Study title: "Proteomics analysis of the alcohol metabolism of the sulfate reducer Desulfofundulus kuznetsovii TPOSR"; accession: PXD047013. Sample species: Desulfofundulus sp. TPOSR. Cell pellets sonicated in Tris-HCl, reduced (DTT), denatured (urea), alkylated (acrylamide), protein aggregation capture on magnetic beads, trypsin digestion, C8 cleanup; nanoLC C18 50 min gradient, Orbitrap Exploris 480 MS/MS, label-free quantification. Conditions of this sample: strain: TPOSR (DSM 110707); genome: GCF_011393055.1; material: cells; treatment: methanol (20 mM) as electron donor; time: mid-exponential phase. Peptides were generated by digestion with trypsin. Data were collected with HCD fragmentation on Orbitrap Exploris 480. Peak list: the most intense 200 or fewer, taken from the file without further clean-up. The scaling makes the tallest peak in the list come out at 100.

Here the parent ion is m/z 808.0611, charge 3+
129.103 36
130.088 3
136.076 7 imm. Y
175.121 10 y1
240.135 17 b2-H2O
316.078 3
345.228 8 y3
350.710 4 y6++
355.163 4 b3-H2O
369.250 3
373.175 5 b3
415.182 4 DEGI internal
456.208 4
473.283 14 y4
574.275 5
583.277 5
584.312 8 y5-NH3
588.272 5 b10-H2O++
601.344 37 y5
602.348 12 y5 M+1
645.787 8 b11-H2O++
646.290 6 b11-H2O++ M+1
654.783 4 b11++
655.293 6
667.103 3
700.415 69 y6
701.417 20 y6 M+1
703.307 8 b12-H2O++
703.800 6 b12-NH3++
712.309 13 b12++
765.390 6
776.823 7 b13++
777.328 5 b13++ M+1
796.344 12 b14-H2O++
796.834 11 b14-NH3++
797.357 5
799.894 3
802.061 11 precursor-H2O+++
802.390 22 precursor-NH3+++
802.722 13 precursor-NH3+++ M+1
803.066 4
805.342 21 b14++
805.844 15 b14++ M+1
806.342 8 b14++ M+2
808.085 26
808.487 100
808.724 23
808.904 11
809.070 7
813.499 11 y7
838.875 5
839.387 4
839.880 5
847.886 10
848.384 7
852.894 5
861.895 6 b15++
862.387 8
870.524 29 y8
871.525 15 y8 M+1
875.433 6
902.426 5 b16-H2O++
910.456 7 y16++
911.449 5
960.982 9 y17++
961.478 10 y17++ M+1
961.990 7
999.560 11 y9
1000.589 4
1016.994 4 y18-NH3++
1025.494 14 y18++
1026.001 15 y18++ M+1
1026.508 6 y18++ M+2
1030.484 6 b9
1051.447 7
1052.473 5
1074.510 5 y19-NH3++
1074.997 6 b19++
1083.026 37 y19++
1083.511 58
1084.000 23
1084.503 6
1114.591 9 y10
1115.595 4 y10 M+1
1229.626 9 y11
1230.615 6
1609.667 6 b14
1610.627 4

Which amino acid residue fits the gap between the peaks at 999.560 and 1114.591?
Gap 115.031: aspartate (D), residue mass 115.027.

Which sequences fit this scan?
1. EKDETAREAYDDEGIVQQAVR 99%

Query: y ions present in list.
y1, y3, y4, y5, y6, y7, y8, y9, y10, y11, y16, y17, y18 and y19.

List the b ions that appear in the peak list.
b3, b9, b11, b12, b13, b14, b15 and b19.